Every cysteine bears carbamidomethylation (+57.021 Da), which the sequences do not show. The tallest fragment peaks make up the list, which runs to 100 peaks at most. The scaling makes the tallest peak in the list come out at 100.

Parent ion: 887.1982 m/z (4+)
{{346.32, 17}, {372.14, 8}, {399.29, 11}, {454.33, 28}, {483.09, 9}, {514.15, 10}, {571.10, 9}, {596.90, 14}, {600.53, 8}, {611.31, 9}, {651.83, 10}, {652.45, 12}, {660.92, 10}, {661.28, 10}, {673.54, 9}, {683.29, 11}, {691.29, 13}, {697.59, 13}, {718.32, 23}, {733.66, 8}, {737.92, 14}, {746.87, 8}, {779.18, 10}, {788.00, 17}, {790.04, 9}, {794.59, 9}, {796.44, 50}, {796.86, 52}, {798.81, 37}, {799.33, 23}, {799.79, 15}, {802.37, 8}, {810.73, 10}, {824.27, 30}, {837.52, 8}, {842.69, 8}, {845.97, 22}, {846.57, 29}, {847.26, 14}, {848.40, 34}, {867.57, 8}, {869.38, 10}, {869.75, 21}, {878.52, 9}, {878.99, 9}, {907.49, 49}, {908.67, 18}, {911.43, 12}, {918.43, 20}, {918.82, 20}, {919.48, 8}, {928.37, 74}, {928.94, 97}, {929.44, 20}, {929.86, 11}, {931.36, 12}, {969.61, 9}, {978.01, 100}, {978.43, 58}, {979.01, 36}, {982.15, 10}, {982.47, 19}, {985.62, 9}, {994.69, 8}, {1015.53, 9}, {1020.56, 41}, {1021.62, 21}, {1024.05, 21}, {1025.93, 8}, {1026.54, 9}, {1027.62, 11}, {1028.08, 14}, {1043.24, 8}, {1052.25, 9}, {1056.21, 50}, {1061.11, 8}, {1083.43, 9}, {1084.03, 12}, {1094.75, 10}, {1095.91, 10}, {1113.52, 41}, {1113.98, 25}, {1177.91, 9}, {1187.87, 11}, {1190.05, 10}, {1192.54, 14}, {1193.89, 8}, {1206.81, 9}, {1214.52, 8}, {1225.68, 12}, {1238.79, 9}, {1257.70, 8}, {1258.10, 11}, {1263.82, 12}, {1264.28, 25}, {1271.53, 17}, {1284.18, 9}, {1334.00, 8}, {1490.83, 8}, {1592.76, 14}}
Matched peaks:
- y8, 931.36
- y15^2+, 798.81
- y16^2+, 848.40
- y17^2+, 928.94
- y18^2+, 978.01
- y19^2+, 1027.62
- y20^2+, 1056.21
- y21^2+, 1113.52
- y22^2+, 1177.91
- y24^2+, 1263.82
- b4, 454.33
- b8, 794.59
- b9, 907.49
- b10, 1020.56
- b12, 1192.54
- b12^2+, 596.90
- b13^2+, 660.92
- b14^2+, 718.32
- b15^2+, 746.87
- b16^2+, 796.86
- b17^2+, 845.97
- b20^2+, 1024.05
- b9 13C, 908.67
- b10 13C, 1021.62
Candidates, best first:
1. VVVRPGDAIIGDQDGVVCVPAAVAQQVYDNAHGR (confident, 99%)
Modified residues: only the fixed ones
Monoisotopic mass: 3544.7845 Da
Cleavages seen: 14 of 33

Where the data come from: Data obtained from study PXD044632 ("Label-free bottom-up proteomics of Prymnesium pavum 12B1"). The material is from Prymnesium parvum. The sample: strain: 12B1; material: lyophilized cell pellet; extract: tryptic peptides (urea/SDS lysate). Peptides were generated by digestion with trypsin. Fragmentation by CID; spectra measured on Orbitrap Fusion. Fragments were measured at unit resolution, so match them within 0.5 m/z.